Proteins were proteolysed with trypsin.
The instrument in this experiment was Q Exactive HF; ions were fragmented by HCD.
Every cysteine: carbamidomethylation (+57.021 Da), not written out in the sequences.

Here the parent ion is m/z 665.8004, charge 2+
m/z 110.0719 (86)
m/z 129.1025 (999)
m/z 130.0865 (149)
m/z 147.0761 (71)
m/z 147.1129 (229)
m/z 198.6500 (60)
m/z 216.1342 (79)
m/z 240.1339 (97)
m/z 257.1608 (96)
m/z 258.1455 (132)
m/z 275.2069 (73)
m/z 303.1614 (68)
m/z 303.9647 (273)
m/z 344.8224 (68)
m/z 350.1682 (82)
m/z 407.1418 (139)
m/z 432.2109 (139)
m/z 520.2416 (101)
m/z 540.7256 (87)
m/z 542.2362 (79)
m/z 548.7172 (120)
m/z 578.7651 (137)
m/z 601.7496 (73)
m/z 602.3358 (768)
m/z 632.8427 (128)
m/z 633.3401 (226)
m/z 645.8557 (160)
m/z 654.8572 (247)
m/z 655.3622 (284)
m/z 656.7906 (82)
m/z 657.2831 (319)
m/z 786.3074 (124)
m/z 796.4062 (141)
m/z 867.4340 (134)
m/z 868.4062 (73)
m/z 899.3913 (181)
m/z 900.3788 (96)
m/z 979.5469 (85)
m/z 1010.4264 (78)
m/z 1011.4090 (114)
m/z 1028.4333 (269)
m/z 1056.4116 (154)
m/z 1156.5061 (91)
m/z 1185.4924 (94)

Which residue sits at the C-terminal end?
Lysine (K).

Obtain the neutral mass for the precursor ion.
1329.586 Da, from (m/z − 1.00728) × 2.

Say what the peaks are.
y1-H2O (129.10); y1-NH3 (130.09); y1 (147.11); b2 (216.13); y2-H2O (257.16); y2-NH3 (258.15); b3 (303.16); internal LDYQ (520.24); y10++ (601.75); p-H2O++ (656.79); p-NH3++ (657.28); y7 (868.41); y8-H2O (1010.43); y8-NH3 (1011.41); y8 (1028.43); b9 (1056.41); y10-NH3 (1185.49)

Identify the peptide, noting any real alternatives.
{"KSSCDSLDYQK": "very strong, 99%"}

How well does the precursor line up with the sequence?
The calculated m/z equals 665.8008; accordingly, the error equals -0.6 ppm.

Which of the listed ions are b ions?
b2, b3 and b9.

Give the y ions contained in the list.
y1, y7, y8 and y10.